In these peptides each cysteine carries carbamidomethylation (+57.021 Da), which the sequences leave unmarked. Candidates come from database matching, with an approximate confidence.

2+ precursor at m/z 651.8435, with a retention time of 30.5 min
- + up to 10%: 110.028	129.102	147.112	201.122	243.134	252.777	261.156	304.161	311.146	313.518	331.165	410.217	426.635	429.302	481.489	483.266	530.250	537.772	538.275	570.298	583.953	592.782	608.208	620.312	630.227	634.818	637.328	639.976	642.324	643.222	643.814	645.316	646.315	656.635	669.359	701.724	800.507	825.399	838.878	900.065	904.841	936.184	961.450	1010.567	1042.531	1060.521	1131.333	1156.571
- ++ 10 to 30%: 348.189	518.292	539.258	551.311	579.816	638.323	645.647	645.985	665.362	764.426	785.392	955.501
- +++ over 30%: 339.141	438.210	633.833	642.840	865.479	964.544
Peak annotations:
147.11	y1 +K
261.16	y2 +N
348.19	y3 +S
518.29	y5 +GL
665.36	y6 +F
764.43	y7 +V
865.48	y8 +T
964.54	y9 +V
551.31	y10^2+ +H
579.82	y11^2+ +G
339.14	b4
438.21	b5 +V
539.26	b6 +T
638.32	b7 +V
785.39	b8 +F
955.50	b10 +GL
1042.53	b11 +S
1156.57	b12 +N
129.10	y1-H2O
331.17	y3-NH3
620.31	b7-H2O
311.15	a4
410.22	a5
642.84	precursor-H2O^2+
201.12	internal VT
Rank 1: GSGHVTVFGLSNK, 99%
Elemental formula: C57H91N17O18; Theoretical neutral mass: 1301.6728 Da; Precursor mass error: -0.3 ppm; Share of listed intensity explained: 67%; Bonds covered: 10 of 12; Observed mass: 1301.672 Da

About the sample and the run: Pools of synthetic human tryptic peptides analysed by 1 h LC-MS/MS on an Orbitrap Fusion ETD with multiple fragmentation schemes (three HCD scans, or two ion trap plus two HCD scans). Recorded for this sample: run type: standard. Precursors were fragmented using HCD. Material: synthetic peptides.